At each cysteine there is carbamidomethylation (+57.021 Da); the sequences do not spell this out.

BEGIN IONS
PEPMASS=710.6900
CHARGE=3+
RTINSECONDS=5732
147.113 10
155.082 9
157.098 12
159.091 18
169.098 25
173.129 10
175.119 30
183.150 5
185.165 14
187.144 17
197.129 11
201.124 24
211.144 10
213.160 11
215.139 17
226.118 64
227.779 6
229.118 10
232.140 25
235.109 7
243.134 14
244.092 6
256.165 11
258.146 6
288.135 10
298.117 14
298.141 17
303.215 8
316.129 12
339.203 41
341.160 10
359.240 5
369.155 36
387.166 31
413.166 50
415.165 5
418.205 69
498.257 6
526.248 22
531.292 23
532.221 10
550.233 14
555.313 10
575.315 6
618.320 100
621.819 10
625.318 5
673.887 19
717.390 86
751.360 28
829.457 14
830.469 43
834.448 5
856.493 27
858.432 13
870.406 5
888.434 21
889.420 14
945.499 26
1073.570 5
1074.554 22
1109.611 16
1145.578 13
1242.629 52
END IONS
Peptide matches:
1. EWAYPQLPAEDIVSLGEGR [firm]
Elemental formula: C96H144N24O31
Precursor error: +2.5 ppm
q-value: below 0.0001
Organism: Myxococcus xanthus
Precursor neutral mass: 2129.048 Da
Stretches of unproven order: E1-W2, P5-L7, G16-E17
Peaks accounted for:
y1+	175.119
y2+	232.140
y4+	418.205
y5+	531.292
y6+	618.320
y7+	717.390
y8+	830.469
y9+	945.499
y10+	1074.554
y11+	1145.578
y12+	1242.629
y12++	621.819
b2+	316.129
b3+	387.166
b4+	550.233
b7+	888.434
b2-H2O+	298.117
b3-H2O+	369.155
b4-H2O+	532.221
b7-H2O+	870.406
a2+	288.135
PA internal	169.098
SL-CO internal	173.129
LP-CO internal	183.150
IV-CO internal	185.165
SL internal	201.124
LP internal	211.144
IV internal	213.160
PQ internal	226.118
DI internal	229.118
AY internal	235.109
GEG internal	244.092
SLG internal	258.146
PAE internal	298.141
PQL internal	339.203
PAED internal	413.166
PAEDI internal	526.248
PAEDIV internal	625.318
immonium W	159.091

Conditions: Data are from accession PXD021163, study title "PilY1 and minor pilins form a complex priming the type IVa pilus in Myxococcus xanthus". Taxonomy: Myxococcus xanthus DK 1622. enzyme=trypsin. Run on Q Exactive.